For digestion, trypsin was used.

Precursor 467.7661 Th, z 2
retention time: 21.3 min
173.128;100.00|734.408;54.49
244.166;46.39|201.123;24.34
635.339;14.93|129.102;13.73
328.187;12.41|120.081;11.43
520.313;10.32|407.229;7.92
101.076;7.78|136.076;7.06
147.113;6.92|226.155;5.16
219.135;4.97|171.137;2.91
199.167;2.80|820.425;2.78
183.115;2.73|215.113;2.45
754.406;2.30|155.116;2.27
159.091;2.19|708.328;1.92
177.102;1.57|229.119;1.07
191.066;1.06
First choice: TVVDLYPK [secure, 99%]
Modifications: none
Molecular formula: C44H71N9O13
Monoisotopic mass: 933.5171 Da
Explained intensity: 87%
Backbone bonds with an ion: 6 of 7
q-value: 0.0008
Explained peaks: 147.113 y1, 244.166 y2, 407.229 y3, 520.313 y4, 635.339 y5, 734.408 y6, 201.123 b2, 129.102 y1-H2O, 226.155 y2-H2O, 183.115 b2-H2O, 173.128 a2, 229.119 DL internal, 328.187 VDL internal, 136.076 imm. Y